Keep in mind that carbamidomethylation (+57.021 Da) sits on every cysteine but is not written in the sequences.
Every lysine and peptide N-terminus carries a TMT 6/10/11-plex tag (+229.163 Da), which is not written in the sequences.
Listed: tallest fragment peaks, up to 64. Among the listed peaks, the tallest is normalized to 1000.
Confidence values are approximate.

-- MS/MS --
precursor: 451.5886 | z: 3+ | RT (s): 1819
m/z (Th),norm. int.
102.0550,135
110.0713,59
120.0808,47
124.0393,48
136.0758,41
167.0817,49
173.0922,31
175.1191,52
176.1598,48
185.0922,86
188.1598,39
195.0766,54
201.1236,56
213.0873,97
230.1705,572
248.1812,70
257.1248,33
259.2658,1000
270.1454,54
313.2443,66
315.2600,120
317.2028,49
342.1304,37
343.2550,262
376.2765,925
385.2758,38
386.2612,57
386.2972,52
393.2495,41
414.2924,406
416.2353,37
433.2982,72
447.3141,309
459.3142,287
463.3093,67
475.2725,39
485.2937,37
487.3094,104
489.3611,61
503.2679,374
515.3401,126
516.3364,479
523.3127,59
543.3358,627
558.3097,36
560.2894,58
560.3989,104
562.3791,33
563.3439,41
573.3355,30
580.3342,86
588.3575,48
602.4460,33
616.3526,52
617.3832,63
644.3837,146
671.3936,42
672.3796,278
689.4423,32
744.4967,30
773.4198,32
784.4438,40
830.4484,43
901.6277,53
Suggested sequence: IAEETGM(+15.99)K
Posterior probability: 99%
Molecular formula: C52[13C]8H103N11[15N]2O19S
Monoisotopic mass: 1351.7423 Da
Precursor mass error: +1.2 ppm
Matched intensity: 55%
Backbone bonds with an ion: 7 of 7
Protein match: Ribonuclease J2 (rnjB, O31760)
Protein positions: 402-409
Measured neutral mass: 1351.744 Da
Peaks accounted for:
| m/z | ion |
|---|---|
| 376.2765 | y1 |
| 523.3127 | y2 |
| 580.3342 | y3 |
| 343.2550 | b1 |
| 414.2924 | b2 |
| 543.3358 | b3 |
| 672.3796 | b4 |
| 773.4198 | b5 |
| 830.4484 | b6 |
| 459.3142 | y2-CH4SO |
| 516.3364 | y3-CH4SO |
| 617.3832 | y4-CH4SO |
| 315.2600 | a1 |
| 386.2972 | a2 |
| 515.3401 | a3 |
| 644.3837 | a4 |
| 102.0550 | imm E |
| 230.1705 | intact tag |

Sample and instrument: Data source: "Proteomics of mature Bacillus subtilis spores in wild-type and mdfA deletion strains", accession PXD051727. Species of origin: Bacillus subtilis PY79. The proteins were cleaved with trypsin. The peptides were measured on Orbitrap Fusion.